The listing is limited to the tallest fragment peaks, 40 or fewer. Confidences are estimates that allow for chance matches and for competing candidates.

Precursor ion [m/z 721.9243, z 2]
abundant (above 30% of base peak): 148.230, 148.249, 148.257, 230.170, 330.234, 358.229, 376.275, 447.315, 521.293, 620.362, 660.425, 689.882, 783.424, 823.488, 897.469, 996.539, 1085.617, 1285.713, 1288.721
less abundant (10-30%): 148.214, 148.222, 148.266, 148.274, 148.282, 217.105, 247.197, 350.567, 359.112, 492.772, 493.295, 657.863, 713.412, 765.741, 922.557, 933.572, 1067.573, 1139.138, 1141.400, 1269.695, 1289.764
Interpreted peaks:
- y1 +K[TMT6plex], 376.28
- y2 +A, 447.32
- y4 +NV, 660.43
- y5 +Y, 823.49
- y6 +V, 922.56
- y7 +Y, 1085.62
- b1 +[TMT6plex]-Q, 358.23
- b2 +Y, 521.29
- b3 +V, 620.36
- b4 +Y, 783.42
- b5 +N, 897.47
- b6 +V, 996.54
- b7 +A, 1067.57
- a1, 330.23
- a2, 493.30
- precursor-NH3^2, 713.41
- cleaved tag, 230.17
Call: [TMT6plex]-QYVYNVAK[TMT6plex] - almost certain, 99%
Modifications: a TMT 6/10/11-plex tag on the N-terminus and a TMT 6/10/11-plex tag on K8
Explained intensity: 60%
Backbone bonds with an ion: 7 of 7
Protein match: Isovaleryl-CoA dehydrogenase, mitochondrial (IVD, A0ABI7Y7Z3)
Position in protein: 344-351
Observed mass: 1441.834 Da
Residues the ladder does not order: none

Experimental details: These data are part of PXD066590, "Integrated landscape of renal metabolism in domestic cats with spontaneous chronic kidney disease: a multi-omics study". The sample material stems from Felis catus. Sample conditions: material: kidney medulla. Enzyme: trypsin. The data come from Orbitrap Fusion Lumos.